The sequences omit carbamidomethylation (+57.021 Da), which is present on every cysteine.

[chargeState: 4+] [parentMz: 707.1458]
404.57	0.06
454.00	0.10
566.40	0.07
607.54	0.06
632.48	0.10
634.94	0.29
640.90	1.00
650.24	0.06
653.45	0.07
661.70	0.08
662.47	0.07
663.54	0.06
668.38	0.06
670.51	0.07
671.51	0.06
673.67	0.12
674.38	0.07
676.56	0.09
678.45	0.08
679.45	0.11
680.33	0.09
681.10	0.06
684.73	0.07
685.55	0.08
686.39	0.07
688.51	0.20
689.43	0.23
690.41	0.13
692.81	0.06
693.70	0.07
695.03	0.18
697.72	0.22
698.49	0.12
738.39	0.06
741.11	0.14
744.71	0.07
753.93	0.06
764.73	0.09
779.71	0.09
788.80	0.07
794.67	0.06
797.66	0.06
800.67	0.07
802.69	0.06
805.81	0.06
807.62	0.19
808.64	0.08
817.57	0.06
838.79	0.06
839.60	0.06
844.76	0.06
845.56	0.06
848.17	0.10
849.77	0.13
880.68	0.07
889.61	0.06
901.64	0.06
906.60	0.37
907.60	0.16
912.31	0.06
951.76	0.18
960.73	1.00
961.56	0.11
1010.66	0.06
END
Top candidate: KPQLVIQVPQTIEAKEDTEATIVFK
Assignment confidence: almost certain, 99%
Modifications: none
Monoisotopic mass: 2824.5586 Da
Precursor mass error: -1.6 ppm
Matched intensity: 46%
Bond coverage: 8 of 24
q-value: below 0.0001
Neutral mass: 2824.554 Da
Assignments: [(454.00, "b8++"), (607.54, "y5"), (640.90, "y17+++ or y11++"), (673.67, "b12++"), (676.56, "y12++"), (678.45, "y6"), (679.45, "b6"), (741.11, "y13++"), (764.73, "b14-H2O++"), (797.66, "y14++"), (807.62, "b7 or y7"), (848.17, "y15++"), (889.61, "b8-NH3"), (906.60, "b8"), (907.60, "b8 13C"), (960.73, "y17++")]

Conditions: Sample origin: Magallana gigas. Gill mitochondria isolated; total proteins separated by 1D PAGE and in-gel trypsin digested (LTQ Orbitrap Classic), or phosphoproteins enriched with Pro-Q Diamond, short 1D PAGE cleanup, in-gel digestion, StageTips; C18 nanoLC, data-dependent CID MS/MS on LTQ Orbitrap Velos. Sample details: material: gill mitochondria; extract: phosphoprotein-enriched mitochondrial proteins. Protease for the digest: trypsin. Fragment masses are of low resolution, good to about 0.5 m/z.